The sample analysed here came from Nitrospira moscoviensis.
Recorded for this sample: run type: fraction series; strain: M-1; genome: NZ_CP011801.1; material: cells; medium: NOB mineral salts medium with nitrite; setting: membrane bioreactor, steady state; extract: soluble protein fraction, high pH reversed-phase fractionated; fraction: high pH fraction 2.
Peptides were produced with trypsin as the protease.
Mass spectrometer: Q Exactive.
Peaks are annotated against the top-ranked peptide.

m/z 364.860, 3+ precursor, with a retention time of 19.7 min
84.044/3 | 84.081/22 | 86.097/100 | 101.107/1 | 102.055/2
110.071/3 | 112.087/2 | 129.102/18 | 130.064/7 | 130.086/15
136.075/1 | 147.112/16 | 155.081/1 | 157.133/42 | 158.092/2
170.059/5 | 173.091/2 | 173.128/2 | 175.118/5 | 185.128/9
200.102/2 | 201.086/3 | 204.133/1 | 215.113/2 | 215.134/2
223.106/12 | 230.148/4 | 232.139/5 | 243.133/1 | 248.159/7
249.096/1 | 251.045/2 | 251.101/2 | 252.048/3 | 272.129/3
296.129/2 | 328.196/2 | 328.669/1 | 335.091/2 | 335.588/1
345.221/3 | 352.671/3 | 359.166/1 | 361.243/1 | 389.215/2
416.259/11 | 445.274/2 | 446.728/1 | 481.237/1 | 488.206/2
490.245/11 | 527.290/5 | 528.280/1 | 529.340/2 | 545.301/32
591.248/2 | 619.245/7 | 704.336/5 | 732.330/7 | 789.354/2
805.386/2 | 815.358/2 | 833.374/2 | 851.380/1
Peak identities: 147.112 (y1 +K) | 248.159 (y2 +T) | 361.243 (y3 +L) | 389.215 (y6^2 +REM) | 446.728 (y7^2 +D) | 490.245 (y8^2 +S) | 732.330 (b6) | 129.102 (y1-H2O) | 130.086 (y1-NH3) | 230.148 (y2-H2O) | 481.237 (y8-H2O^2) | 173.128 (a2) | 704.336 (a6) | 359.166 (internal SDR) | 488.206 (internal SDRE) | 84.044 (E-H2O immonium) | 84.081 (K-NH3 immonium) | 86.097 (L/I immonium) | 101.107 (K immonium) | 102.055 (E immonium) | 112.087 (R-NH3 immonium)
First choice: LSDREMLTK
Est. probability: 99%
Modifications: none | Molecular formula: C45H81N13O16S | Monoisotopic mass: 1091.5645 Da | Explained intensity: 52% | Source protein: Phosphoribosylaminoimidazole-succinocarboxamide synthase (purC, A0A0K2G9W0) | Protein positions: 75-83 | Species: Nitrospira moscoviensis | Order taken from the database: R4-M6